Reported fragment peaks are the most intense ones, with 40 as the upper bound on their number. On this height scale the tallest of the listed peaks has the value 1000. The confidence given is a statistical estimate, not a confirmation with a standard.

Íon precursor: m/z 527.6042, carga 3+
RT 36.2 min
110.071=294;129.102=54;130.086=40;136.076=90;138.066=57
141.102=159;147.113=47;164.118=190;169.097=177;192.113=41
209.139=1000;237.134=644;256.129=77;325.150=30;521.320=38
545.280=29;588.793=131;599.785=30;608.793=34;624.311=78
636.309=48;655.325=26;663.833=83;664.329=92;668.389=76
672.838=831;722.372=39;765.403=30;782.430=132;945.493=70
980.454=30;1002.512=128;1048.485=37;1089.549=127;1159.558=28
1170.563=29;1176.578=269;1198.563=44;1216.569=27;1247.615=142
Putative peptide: HVPASSGYNFRFAK [99%]
Mods: none; Molecular formula: C73H105N21O19; Precursor error: +0.8 ppm; Explained intensity: 92%; Source protein: P2X purinoceptor 2 (P2RX2, Q9UBL9); Taxon: Homo sapiens; Observed mass: 1579.791 Da; Residues whose order the peaks leave open: F12-A13
Explained peaks:
* 209.14 = a2
* 672.84 = y12²⁺
* 237.13 = b2
* 110.07 = immonium H
* 1176.58 = y10
* 169.10 = internal PA
* 141.10 = internal PA-CO
* 1247.62 = y11
* 782.43 = y6
* 588.79 = y10²⁺
* 1002.51 = y8
* 1089.55 = y9
* 664.33 = y12-NH3²⁺
* 136.08 = immonium Y
* 663.83 = y12-H2O²⁺
* 624.31 = y11²⁺
* 256.13 = internal PAS
* 668.39 = y5
* 945.49 = y7
* 129.10 = y1-H2O
* 636.31 = b7
* 147.11 = y1
* 1198.56 = b11-H2O
* 130.09 = y1-NH3
* 722.37 = y13²⁺
* 521.32 = y4
* 608.79 = b11²⁺
* 765.40 = y6-NH3
* 599.79 = b11-H2O²⁺
* 545.28 = y9²⁺
* 1159.56 = y10-NH3

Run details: This sample is of Homo sapiens origin. Protein cleavage by trypsin. Fragmentation technique: HCD.